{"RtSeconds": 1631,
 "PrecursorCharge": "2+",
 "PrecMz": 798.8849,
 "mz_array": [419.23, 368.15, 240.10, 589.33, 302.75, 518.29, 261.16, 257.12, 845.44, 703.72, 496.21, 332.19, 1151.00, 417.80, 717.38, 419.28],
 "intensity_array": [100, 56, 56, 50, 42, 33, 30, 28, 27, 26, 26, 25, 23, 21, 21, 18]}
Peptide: [Gln->pyro-Glu]-QQQQQQQQAVSAGGK
Probability correct: 99%
Runners-up: none found
Modifications: cyclisation to pyroglutamate on the N-terminus
Chemical formula: C64H105N23O25
Theoretical neutral mass: 1595.7652 Da
Bond coverage: 10 of 14
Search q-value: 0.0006
Protein: Nucleosome assembly protein (CHLRE_02g095082v5, A0A2K3E1Q3)
Taxon: Chlamydomonas reinhardtii
Residues the ladder does not order: Q1-Q2, G13-K15
Explained peaks: 240.10: b2 | 257.12: internal QQ | 261.16: y3 | 332.19: y4 | 368.15: b3 | 419.23: y5 | 496.21: b4 | 518.29: y6 | 589.33: y7 | 717.38: y8 | 845.44: y9

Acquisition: Sample species: Chlamydomonas reinhardtii. Cell lysis, protein N-termini and lysines butyrylated with light (wild type) or heavy 13C4 (mutant) NHS-butyrate, 1:1 mixing, ArgC-like trypsin digestion, SCX N-terminal peptide enrichment, methionine oxidation; nanoLC C18, Q Exactive HF DDA top-8. Sample conditions: material: cells; extract: N-terminal peptides enriched by strong cation exchange; mix: wild type (light label) and metacaspase mutant (heavy label). Digestion of the proteins employed trypsin. The instrument was Q Exactive HF, and the fragmentation method was HCD.